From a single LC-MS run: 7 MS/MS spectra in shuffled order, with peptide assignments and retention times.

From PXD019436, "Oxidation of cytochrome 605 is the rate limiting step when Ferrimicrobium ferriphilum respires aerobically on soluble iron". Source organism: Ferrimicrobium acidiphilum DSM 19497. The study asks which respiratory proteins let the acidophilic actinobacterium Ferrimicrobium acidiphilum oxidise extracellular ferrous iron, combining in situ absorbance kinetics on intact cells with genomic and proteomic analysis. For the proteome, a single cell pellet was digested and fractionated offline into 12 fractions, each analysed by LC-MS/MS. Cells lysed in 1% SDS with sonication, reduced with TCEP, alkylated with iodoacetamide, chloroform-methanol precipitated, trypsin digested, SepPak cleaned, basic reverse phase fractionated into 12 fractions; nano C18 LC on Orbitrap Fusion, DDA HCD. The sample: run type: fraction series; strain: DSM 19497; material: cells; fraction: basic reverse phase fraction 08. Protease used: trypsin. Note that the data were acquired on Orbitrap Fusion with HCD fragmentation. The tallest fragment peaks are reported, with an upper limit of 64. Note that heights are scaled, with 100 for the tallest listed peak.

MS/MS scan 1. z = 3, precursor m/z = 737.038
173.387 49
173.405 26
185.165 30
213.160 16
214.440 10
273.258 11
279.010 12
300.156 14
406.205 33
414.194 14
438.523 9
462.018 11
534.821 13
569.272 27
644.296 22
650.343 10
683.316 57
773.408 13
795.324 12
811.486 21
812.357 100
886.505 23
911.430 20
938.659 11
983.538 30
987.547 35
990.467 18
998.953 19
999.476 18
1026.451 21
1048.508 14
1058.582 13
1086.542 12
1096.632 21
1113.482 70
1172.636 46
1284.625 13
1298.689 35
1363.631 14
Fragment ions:
- 406.205: y4
- 569.272: y5
- 683.316: y6
- 812.357: y7
- 911.430: y8
- 1026.451: y9
- 1113.482: y10
- 1048.508: y19²⁺
- 213.160: b2
- 811.486: b7
- 983.538: b9
- 1096.632: b10
- 1298.689: b12
- 795.324: y7-NH3
- 990.467: y18-NH3²⁺
- 185.165: a2
Suggested sequence: LVEDKLIDGISDVQ(deam)NYSSGR
Reliability: 0.95
RT (min): 35.7

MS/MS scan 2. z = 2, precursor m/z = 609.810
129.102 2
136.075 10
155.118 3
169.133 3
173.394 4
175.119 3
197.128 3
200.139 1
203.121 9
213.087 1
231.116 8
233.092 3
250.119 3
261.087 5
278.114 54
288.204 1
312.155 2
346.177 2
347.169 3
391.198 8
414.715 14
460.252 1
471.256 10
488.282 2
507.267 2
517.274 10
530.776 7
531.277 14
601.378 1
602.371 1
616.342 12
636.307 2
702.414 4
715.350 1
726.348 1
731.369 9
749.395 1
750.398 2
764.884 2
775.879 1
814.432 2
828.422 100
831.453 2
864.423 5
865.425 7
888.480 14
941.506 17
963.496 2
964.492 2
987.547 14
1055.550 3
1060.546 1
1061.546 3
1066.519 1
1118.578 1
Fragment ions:
- 175.119: y1
- 347.169: y3
- 460.252: y4
- 517.274: y5
- 616.342: y6
- 731.369: y7
- 828.422: y8
- 414.715: y8²⁺
- 941.506: y9
- 471.256: y9²⁺
- 1055.550: y10
- 278.114: b2
- 391.198: b3
- 261.087: b2-NH3
- 250.119: a2
- 213.087: int PD
- 312.155: int PDV
- 136.075: imm Y
Suggested sequence: YNLPDVGIGDR
Reliability: 0.99
RT (min): 31.7

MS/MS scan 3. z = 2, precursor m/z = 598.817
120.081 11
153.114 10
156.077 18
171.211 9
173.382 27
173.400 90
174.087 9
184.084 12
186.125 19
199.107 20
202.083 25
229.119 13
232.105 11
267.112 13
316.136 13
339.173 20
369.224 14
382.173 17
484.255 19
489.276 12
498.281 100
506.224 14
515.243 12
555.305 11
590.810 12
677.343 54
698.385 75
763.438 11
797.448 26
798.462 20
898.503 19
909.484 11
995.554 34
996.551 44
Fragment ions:
- 156.077: y1
- 484.255: y4
- 698.385: y6
- 797.448: y7
- 898.503: y8
- 995.554: y9
- 498.281: y9²⁺
- 555.305: y10²⁺
- 202.083: b2
- 267.112: y2-NH3
- 489.276: y9-H2O²⁺
- 382.173: b4-H2O
- 174.087: a2
- 199.107: int PT
Suggested sequence: SNPTVTILSQH
Reliability: 0.99
RT (min): 27.7

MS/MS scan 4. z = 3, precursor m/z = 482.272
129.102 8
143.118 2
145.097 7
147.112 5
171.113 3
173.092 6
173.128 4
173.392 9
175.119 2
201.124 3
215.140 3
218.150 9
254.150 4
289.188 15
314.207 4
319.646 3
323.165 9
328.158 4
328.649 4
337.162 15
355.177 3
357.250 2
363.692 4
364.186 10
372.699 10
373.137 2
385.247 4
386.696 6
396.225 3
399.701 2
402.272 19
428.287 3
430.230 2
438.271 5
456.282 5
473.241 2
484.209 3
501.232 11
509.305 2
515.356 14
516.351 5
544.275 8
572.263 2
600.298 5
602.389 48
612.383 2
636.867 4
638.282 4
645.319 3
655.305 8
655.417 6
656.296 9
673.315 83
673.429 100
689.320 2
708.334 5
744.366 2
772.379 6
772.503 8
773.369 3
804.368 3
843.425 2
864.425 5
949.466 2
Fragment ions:
- 147.112: y1
- 218.150: y2
- 289.188: y3
- 145.097: y3²⁺
- 402.272: y4
- 515.356: y5
- 602.389: y6
- 673.429: y7
- 772.503: y8
- 636.867: y12²⁺
- 173.092: b2
- 430.230: b4
- 544.275: b5
- 673.315: b6
- 337.162: b6²⁺
- 772.379: b7
- 386.696: b7²⁺
- 843.425: b8
- 129.102: y1-H2O
- 201.124: y2-NH3
- 385.247: y4-NH3
- 655.417: y7-H2O
- 655.305: b6-H2O
- 656.296: b6-NH3
- 328.158: b6-H2O²⁺
- 328.649: b6-NH3²⁺
- 645.319: a6
- 143.118: int VA-CO
- 171.113: int VA
- 314.207: int SLL
- 373.137: int ENQ(deam)
- 501.232: int KENQ(deam)
Suggested sequence: TAKENQ(deam)VASLLAAK
Reliability: 0.95
RT (min): 27.6

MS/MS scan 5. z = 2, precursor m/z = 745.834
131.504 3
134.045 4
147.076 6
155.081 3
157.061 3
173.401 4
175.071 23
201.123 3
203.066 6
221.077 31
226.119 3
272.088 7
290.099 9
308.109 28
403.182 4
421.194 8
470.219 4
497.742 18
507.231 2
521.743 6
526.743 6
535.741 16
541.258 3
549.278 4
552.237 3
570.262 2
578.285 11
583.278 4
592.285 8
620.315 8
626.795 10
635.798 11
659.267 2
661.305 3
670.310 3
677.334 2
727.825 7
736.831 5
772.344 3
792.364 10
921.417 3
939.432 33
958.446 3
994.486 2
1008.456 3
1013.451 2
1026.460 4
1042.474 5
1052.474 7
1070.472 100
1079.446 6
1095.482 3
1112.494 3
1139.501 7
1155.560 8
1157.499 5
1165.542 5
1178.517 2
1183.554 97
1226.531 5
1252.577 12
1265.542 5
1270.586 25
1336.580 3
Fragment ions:
- 134.045: y1
- 221.077: y2
- 308.109: y3
- 421.194: y4
- 552.237: y5
- 1079.446: y10
- 1178.517: y11
- 1265.542: y12
- 1336.580: y13
- 155.081: b2
- 226.119: b3
- 549.278: b6
- 620.315: b7
- 677.334: b8
- 792.364: b9
- 939.432: b10
- 470.219: b10²⁺
- 1070.472: b11
- 535.741: b11²⁺
- 1183.554: b12
- 592.285: b12²⁺
- 1270.586: b13
- 635.798: b13²⁺
- 203.066: y2-H2O
- 290.099: y3-H2O
- 403.182: y4-H2O
- 921.417: b10-H2O
- 1165.542: b12-H2O
- 583.278: b12-H2O²⁺
- 1252.577: b13-H2O
- 626.795: b13-H2O²⁺
- 670.310: b14-H2O²⁺
- 1042.474: a11
- 1155.560: a12
- 736.831: precursor-H2O²⁺
- 147.076: int SS-CO
- 157.061: int SS-H2O
- 175.071: int SS
- 201.123: int LS
- 507.231: int DFML
Suggested sequence: GPASVHAGDFMLSSD
Reliability: 0.99
RT (min): 31.4

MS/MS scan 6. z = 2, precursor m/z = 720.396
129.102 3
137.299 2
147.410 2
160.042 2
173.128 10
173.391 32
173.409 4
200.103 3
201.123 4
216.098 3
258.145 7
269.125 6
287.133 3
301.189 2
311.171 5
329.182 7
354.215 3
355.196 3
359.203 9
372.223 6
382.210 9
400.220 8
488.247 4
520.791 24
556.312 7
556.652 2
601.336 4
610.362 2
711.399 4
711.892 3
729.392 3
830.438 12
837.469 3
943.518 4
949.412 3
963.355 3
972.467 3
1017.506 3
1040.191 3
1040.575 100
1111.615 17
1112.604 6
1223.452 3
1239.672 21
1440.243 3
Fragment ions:
- 359.203: y3
- 488.247: y4
- 601.336: y5
- 729.392: y6
- 830.438: y7
- 943.518: y8
- 1040.575: y9
- 520.791: y9²⁺
- 1111.615: y10
- 556.312: y10²⁺
- 1239.672: y12
- 201.123: b2
- 258.145: b3
- 329.182: b4
- 400.220: b5
- 610.362: b7
- 711.399: b8
- 311.171: b4-H2O
- 382.210: b5-H2O
- 173.128: a2
- 301.189: a4
- 372.223: a5
- 711.892: precursor-NH3²⁺
- 200.103: int GAA
Suggested sequence: SIGAAPITQLEPSR
Reliability: 0.99
RT (min): 29.9

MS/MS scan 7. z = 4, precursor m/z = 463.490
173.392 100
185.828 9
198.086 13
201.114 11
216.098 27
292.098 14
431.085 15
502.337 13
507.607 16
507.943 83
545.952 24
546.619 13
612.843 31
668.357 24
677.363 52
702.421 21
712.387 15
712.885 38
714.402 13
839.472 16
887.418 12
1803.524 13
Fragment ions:
- 502.337: y4
- 702.421: y6
- 839.472: y7
- 612.843: y11²⁺
- 677.363: y12²⁺
- 712.885: y13²⁺
- 507.943: y14³⁺
- 545.952: y15³⁺
- 216.098: b2
- 668.357: y12-H2O²⁺
- 198.086: b2-H2O
Suggested sequence: SQNPAQ(deam)ADKAHAEITLR
Reliability: 0.95
RT (min): 21.2